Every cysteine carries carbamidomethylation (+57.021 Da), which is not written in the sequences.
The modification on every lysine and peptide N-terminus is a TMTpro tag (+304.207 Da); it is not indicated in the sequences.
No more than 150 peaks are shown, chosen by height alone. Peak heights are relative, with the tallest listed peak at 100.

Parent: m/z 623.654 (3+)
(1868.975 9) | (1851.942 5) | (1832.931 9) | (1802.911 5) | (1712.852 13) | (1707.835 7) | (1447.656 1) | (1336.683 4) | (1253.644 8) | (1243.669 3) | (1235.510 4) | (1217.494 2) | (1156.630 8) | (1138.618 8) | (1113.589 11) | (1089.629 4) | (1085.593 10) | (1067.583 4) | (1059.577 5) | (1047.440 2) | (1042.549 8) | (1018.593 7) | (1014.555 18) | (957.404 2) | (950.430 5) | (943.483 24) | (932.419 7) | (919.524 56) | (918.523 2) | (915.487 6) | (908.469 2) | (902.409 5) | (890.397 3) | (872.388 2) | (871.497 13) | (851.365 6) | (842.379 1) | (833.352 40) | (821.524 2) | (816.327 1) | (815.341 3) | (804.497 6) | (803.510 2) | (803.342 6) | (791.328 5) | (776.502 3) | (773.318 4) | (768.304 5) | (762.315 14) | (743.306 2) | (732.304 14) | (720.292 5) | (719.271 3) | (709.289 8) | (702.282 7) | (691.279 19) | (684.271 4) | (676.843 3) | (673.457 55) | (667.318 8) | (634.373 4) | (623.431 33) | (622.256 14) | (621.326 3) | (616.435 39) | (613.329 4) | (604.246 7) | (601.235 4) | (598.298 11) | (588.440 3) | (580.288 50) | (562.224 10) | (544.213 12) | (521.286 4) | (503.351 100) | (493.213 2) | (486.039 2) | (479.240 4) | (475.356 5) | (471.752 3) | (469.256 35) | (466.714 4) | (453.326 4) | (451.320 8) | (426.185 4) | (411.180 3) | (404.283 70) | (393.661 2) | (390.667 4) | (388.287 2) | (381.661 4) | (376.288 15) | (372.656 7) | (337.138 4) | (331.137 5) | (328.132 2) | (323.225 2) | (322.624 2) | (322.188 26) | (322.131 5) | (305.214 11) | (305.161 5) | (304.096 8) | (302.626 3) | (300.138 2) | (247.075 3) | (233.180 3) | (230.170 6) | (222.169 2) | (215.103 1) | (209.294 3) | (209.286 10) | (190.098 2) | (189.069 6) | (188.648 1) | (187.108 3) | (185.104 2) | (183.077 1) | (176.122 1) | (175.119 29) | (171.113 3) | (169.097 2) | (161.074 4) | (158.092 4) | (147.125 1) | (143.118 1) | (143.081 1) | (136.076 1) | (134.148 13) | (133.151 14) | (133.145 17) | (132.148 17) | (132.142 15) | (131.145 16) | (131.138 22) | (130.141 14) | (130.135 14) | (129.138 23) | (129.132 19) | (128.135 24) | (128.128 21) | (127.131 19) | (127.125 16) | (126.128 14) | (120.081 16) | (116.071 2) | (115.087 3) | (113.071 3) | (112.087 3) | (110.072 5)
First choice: VVIGMDVAASEFFR plus an aluminium ion in place of three protons (+23.958 Da), site not determined (prob. 90%)
Source protein: Alpha-enolase (LOC103048343, A0A9F2WH56) | Location: 240-253 | Taxon: Python bivittatus
Assignments:
immonium R-NH3	112.09
AA-CO internal	115.09
immonium F	120.08
tag reporter	126.13
tag reporter	127.13
tag reporter	127.13
tag reporter	128.13
tag reporter	128.14
tag reporter	129.13
tag reporter	129.14
tag reporter	130.14
tag reporter	130.14
tag reporter	131.14
tag reporter	131.15
tag reporter	132.14
tag reporter	132.15
tag reporter	133.15
tag reporter	133.15
tag reporter	134.15
AA internal	143.08
IG-CO internal	143.12
y1-NH3	158.09
GM-CO internal	161.07
IG internal	171.11
y1	175.12
y1 isotope	176.12
DV-CO internal	187.11
GM internal	189.07
DV internal	215.10
MD internal	247.08
y4-H2O++	302.63
GMD internal	304.10
y2-NH3	305.16
intact tag	305.21
y2	322.19
a1	376.29
y6-H2O++	381.66
y6++	390.67
b1	404.28
y7++	426.19
y8-H2O++	466.71
y3	469.26
a2	475.36
b2	503.35
a3	588.44
y4-H2O	604.25
b3	616.44
b4	673.46
y5-H2O	691.28
y5	709.29
y6-H2O	762.32
a5	776.50
b5	804.50
y7-H2O	833.35
y7	851.37
b6	919.52
y8-H2O	932.42
y8	950.43
b7	1018.59
y9-H2O	1047.44
b8	1089.63
y11-H2O	1235.51
y13-H2O	1447.66

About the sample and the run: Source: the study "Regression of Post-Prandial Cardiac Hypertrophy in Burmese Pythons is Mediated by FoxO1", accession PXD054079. This sample is of Python bivittatus origin. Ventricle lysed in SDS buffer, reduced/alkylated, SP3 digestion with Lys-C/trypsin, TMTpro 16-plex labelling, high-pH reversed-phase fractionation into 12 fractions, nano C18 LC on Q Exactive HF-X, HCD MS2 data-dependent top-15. Sample conditions: material: heart ventricle tissue; mixed: pooled feeding timepoints (TMT multiplex). The digestion used trypsin. The measurements were made on Q Exactive HF-X. Multiply charged fragments may be listed at their singly charged m/z, since the data were charge-deconvoluted.